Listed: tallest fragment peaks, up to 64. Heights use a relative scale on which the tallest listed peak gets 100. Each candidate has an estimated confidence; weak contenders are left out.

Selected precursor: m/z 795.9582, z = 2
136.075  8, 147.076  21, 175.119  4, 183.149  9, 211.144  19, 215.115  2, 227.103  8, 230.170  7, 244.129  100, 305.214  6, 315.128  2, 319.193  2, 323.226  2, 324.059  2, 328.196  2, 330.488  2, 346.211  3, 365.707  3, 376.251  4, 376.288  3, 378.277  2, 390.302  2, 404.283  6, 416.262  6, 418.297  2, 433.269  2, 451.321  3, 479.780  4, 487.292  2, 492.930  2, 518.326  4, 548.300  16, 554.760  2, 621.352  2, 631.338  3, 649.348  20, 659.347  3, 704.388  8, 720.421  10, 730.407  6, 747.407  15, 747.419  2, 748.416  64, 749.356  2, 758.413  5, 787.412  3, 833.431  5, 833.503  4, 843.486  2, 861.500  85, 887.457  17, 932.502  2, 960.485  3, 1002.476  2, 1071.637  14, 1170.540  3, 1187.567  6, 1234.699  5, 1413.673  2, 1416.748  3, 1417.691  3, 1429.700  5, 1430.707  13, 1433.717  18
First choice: [+304.2071]-AGDTVIPLYIPQ, 99%
Mods: a TMTpro tag on the N-terminus
Calculated mass: 1589.8989 Da
Backbone bonds with an ion: 10 of 11
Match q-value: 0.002
Organism: Mus musculus
Fragment assignments:
244.129 y2
861.500 b6
748.416 b5
147.076 y1
649.348 b4
211.144 int(IP)
548.300 b3
1071.637 b8
720.421 a5
183.149 int(IP-CO)
136.075 immonium Y
227.103 y2-NH3
305.214 whole tag
730.407 y6
1234.699 b9
833.503 a6
376.251 b1
631.338 b4-H2O
433.269 b2
487.292 int(IPLY)
621.352 a4

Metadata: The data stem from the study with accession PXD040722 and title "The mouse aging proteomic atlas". The sample originates from Mus musculus. Experimental condition: strain: C57BL/6J; genotype: wild type; mixed in run: ages 6, 15, 24 and 30 months. Digested with trypsin. Spectrometer: Orbitrap Fusion Lumos.